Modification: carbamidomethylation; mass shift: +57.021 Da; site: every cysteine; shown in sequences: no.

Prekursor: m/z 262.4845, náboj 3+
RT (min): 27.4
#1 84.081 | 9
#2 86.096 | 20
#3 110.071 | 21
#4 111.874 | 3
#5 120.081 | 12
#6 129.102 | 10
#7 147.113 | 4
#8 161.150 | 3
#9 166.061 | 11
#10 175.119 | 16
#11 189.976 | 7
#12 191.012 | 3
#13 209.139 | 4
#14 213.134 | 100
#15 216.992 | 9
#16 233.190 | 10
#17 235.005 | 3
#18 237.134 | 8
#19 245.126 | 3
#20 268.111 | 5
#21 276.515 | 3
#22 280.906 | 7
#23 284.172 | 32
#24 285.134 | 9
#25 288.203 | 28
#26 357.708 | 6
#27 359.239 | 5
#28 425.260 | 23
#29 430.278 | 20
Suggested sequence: AFHAALR, probability 0.99
PTMs: none; Formula: C36H56N12O8; Calculated monoisotopic mass: 784.4344 Da; Matched intensity: 43%; Precursor neutral mass: 784.432 Da
Fragment ions: 86.096 imm(L/I), 110.071 imm(H), 120.081 imm(F), 175.119 y1, 284.172 y5²⁺, 285.134 internal-FH, 288.203 y2, 357.708 y6²⁺, 359.239 y3, 430.278 y4

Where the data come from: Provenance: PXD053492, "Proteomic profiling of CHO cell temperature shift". The origin of the sample is Cricetulus griseus. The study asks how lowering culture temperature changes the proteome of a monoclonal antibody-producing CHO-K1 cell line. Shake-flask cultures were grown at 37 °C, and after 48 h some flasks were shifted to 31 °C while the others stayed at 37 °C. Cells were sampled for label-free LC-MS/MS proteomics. Conditions of this sample: strain: CHO-K1 (monoclonal antibody producing); material: cells; medium: SFM-II; treatment: 37 °C (no shift). Protein digestion was performed with trypsin. Instrument used: Orbitrap Eclipse. Fragmentation used: HCD.